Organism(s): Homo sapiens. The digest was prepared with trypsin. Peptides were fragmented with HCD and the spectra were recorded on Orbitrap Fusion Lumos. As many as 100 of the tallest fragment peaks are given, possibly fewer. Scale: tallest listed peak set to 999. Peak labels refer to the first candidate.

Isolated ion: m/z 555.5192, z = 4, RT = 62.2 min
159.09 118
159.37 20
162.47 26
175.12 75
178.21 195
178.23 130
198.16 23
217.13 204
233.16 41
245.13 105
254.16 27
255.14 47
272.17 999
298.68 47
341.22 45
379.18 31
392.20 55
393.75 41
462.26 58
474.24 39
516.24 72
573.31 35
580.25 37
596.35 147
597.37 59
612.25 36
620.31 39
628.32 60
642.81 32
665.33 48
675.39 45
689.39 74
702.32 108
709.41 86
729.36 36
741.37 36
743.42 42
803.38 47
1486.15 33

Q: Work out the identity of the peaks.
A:
| m/z | ion |
|---|---|
| 175.12 | y1 +R |
| 272.17 | y2 +P |
| 516.24 | y4 +ED |
| 702.32 | y5 +W |
| 803.38 | y6 +T |
| 245.13 | b2 +PF |
| 392.20 | b3 +F |
| 620.31 | b5 +ID |
| 379.18 | b6++ +H |
| 254.16 | y2-H2O |
| 255.14 | y2-NH3 |
| 217.13 | a2 |
| 159.09 | immonium W |

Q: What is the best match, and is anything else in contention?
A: PFFIDHNTK(gg)TTTWEDPR (99%)

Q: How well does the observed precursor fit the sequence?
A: A theoretical m/z of 555.5184 puts the error at +1.5 ppm.

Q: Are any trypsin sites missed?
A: There are none.

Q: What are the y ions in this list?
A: y1, y2, y4, y5 and y6.

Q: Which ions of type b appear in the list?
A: b2, b3, b5 and b6.